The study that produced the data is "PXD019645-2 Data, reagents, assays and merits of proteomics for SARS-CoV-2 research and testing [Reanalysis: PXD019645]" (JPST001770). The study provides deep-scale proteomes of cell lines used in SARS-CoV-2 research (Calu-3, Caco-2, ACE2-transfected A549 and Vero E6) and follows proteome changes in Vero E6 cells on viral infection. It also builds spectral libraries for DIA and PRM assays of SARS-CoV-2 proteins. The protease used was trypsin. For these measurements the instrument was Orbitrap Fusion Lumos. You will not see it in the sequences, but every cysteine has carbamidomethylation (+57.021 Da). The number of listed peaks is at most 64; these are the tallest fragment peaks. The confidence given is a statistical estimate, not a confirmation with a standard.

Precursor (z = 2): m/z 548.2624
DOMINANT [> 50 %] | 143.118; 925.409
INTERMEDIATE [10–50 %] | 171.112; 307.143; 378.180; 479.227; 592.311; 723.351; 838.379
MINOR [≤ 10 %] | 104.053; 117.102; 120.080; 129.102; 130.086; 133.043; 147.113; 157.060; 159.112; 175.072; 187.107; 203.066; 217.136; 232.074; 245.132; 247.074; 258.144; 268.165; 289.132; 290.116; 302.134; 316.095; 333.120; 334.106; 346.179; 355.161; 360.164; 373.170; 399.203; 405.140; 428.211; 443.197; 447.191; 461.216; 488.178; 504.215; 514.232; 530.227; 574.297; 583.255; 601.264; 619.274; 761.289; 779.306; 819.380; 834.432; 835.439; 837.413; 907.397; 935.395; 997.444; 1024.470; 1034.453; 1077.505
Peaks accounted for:
- 147.113: y1 +K
- 307.143: y2 +C
- 378.180: y3 +A
- 479.227: y4 +T
- 592.311: y5 +L
- 723.351: y6 +M
- 838.379: y7 +D
- 925.409: y8 +S
- 1024.470: y9 +V
- 171.112: b2 +AV
- 258.144: b3 +S
- 373.170: b4 +D
- 504.215: b5 +M
- 129.102: y1-H2O
- 130.086: y1-NH3
- 289.132: y2-H2O
- 290.116: y2-NH3
- 461.216: y4-H2O
- 574.297: y5-H2O
- 907.397: y8-H2O
- 355.161: b4-H2O
- 143.118: a2
- 159.112: internal VS-CO
- 175.072: internal SD-CO
- 187.107: internal VS
- 203.066: internal SD
- 217.136: internal ML-CO
- 232.074: internal AC
- 245.132: internal ML
- 247.074: internal DM
- 302.134: internal VSD
- 316.095: internal SDM-H2O
- 333.120: internal TAC
- 334.106: internal SDM
- 346.179: internal MLT
- 447.191: internal SDML
- 104.053: immonium M
- 133.043: immonium C(cam)
Top hit: AVSDMLTACK (99%)
Modifications: only the fixed ones
Formula: C44H78N12O16S2
Calculated mass: 1094.5100 Da
Mass error: +0.2 ppm
Backbone bonds with an ion: 9 of 9
Measured neutral mass: 1094.510 Da
Residues whose order the peaks leave open: none